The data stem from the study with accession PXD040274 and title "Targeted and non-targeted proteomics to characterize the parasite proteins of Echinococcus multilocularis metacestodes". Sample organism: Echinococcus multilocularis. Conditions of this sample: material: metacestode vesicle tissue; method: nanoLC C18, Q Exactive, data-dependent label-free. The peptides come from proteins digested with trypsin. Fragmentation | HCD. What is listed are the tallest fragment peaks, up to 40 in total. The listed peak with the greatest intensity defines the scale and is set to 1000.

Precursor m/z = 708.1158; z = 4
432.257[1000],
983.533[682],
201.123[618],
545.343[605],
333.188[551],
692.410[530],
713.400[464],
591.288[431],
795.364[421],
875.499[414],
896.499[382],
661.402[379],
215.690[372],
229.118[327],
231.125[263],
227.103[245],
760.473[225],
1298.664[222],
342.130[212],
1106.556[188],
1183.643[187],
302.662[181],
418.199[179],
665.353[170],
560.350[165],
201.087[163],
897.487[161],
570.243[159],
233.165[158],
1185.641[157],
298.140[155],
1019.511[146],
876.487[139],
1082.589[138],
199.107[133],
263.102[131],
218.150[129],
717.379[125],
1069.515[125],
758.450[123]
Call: VEDKHPELASPAEKDTVSGFFIVGTR (99%)
PTMs: none
Mass error: -0.1 ppm
Explained intensity: 61%
Bonds covered: 13 of 25
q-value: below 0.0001
Species: Echinococcus multilocularis
Neutral mass: 2828.434 Da
Order not fixed by the main ion series: V1-E2, D3-E7, L8-A9, P11-K14, G19-F20, G24-R26
Assigned peaks:
y4 432.257
y9 983.533
a2 201.123
y5 545.343
y3 333.188
y6 692.410
b5-H2O 591.288
y8 896.499
b2 229.118
int(PE) 227.103
y12 1298.664
b10 1106.556
y11 1183.643
b7^2 418.199
int(AE) 201.087
int(PAE) 298.140
b9 1019.511
y10 1082.589
int(PE-CO) 199.107
b20^2 1069.515